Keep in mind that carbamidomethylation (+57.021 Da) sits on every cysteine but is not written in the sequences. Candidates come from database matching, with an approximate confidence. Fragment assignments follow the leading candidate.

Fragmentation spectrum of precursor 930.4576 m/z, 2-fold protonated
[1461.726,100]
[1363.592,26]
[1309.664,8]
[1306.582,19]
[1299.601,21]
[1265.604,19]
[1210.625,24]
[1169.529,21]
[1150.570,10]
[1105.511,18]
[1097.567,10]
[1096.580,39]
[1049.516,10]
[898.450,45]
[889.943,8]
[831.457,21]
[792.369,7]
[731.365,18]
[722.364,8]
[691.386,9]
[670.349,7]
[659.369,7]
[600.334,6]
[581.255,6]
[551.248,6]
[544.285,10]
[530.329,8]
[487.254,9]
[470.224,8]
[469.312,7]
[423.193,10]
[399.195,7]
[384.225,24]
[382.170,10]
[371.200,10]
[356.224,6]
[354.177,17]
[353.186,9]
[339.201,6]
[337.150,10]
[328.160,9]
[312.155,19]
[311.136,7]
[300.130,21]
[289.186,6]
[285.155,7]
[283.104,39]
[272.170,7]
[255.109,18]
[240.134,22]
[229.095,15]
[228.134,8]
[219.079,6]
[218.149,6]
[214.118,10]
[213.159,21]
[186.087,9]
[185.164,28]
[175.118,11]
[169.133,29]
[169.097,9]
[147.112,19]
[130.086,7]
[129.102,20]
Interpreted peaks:
129.102	y1-H2O
130.086	y1-NH3
147.112	y1
186.087	b2
214.118	internal GGV
218.149	y2
229.095	internal NGG
283.104	b4-NH3
289.186	y3
300.130	b4
312.155	internal PVD
328.160	internal NGGV
371.200	a5
382.170	b5-NH3
384.225	internal QLAA
399.195	b5
530.329	y5
659.369	y6
722.364	y14-H2O^2+
731.365	y14^2+
831.457	y8
1049.516	y10
1150.570	y11
1265.604	y12
1461.726	y14
Proposed sequence: ANGGVPVDTSMTAEQLAAK
Confidence: 90%
Theoretical neutral mass: 1858.9095 Da
Backbone bonds with an ion: 12 of 18
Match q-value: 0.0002
Protein: Uncharacterized protein (PANT1444_LOCUS8361, A0A7S0HLR3)
Organism: Phaeocystis antarctica
Precursor neutral mass: 1858.901 Da

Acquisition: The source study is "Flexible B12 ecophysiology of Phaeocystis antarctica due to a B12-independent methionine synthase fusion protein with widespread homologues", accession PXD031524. Sample origin: Phaeocystis antarctica. Enzyme: trypsin. Mass spectrometer used: Q Exactive.